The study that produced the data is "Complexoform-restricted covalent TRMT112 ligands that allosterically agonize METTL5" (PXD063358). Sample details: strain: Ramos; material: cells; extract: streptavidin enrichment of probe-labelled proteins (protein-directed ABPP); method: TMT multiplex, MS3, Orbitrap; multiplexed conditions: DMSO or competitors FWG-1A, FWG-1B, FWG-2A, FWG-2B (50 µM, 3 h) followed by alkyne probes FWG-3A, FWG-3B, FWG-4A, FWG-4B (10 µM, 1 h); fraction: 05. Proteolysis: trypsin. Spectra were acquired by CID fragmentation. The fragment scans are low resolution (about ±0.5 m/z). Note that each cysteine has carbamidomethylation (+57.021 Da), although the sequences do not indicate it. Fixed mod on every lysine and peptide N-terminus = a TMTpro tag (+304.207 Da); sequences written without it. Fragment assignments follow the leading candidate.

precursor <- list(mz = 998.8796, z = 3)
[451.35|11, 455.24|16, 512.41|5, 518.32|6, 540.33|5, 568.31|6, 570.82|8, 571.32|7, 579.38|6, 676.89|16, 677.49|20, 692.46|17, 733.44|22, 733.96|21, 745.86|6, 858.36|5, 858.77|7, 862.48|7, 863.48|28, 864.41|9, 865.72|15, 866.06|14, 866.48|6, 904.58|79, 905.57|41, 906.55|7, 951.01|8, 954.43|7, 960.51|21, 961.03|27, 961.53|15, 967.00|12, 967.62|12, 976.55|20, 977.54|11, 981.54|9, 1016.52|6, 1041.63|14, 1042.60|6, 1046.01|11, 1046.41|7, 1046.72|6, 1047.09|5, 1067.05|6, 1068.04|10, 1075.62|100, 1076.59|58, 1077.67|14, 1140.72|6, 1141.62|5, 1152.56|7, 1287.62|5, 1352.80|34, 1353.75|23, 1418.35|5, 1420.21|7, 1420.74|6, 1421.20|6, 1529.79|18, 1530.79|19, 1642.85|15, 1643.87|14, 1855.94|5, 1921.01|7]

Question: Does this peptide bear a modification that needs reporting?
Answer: The answer is no.

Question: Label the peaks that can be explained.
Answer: 451.35: y1 +K, 579.38: y2 +Q, 692.46: y3 +L, 904.58: y5 +PD, 1041.63: y6 +H, 1140.72: y7 +V, 1352.80: y9 +PD, 676.89: y9++, 733.44: y10++ +I, 960.51: y14++, 518.32: b2 +NV, 863.48: b5 +TED, 976.55: b6 +L, 1075.62: b7 +V, 1529.79: b11, 1642.85: b12 +I, 1046.01: b16++, 864.41: b5 isotope, 905.57: y5 isotope, 1042.60: y6 isotope, 1076.59: b7 isotope, 1141.62: y7 isotope, 1353.75: y9 isotope, 1530.79: b11 isotope, 1643.87: b12 isotope

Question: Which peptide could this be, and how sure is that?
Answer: NVTEDLVPIEDIPDVHPDLQK
Confidence in the match: confident

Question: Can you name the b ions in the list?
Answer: b2, b5, b6, b7, b11, b12 and b16.

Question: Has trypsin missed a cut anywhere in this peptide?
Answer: Count: 0.

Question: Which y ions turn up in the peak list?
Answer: y1, y2, y3, y5, y6, y7, y9, y10 and y14.